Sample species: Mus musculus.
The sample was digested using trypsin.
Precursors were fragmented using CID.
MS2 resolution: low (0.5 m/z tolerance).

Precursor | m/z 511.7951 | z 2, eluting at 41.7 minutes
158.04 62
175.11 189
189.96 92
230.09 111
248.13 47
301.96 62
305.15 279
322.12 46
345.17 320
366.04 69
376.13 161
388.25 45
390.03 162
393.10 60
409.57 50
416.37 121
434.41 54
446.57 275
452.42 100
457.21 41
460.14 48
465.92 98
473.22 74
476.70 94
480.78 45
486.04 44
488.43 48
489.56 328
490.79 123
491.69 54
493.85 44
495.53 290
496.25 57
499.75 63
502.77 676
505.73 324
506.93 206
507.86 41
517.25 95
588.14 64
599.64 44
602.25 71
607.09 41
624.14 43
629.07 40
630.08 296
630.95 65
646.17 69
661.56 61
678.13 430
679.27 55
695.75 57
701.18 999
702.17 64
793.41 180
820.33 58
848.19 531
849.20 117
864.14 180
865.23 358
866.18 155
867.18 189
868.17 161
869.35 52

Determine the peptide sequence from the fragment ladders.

Precursor neutral mass is 1021.576 Da (m/z 511.7951, charge state 2+).

y series, C-terminal end first, starting from the mass of water plus a proton (19.018):
y1 175.11: +156.09 = R
y2 322.12: +147.01 = F
y3 393.10: +70.98 = A
y5 607.09: +213.99 = a gap (could be D + V, or L/I + T, in either order)
y6 678.13: +71.04 = A
MH+ exceeds the last y ion by 344.45, corresponding to D with the terminal +229.16

b series | from N-terminus | start H+ (1.007):
b1 345.17: +344.16 = D with the terminal +229.16
b3 517.25: +172.08 = a gap (could be A + T, or D + G, in either order)
b4 630.08: +112.83 = L/I
b5 701.18: +71.10 = A
b6 848.19: +147.01 = F
Beyond the last b ion, up to the whole peptide (MH+, less water): 156.38 = R

Given the precursor mass, the b ion at 517.25 and the y ion at 607.09 break bonds that are 100.75 apart: T

So the match is (+229.16)-DATLAFR, and its mass works out to 1021.576 Da. The mass differences alone cannot distinguish L from I.

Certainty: 98%
Explained peaks:
175.11: y1
322.12: y2
393.10: y3
607.09: y5
678.13: y6
345.17: b1
517.25: b3
630.08: b4
701.18: b5
848.19: b6
376.13: y3-NH3
820.33: a6
502.77: p-H2O^2
630.95: b4 iso1
679.27: y6 iso1
702.17: b5 iso1
849.20: b6 iso1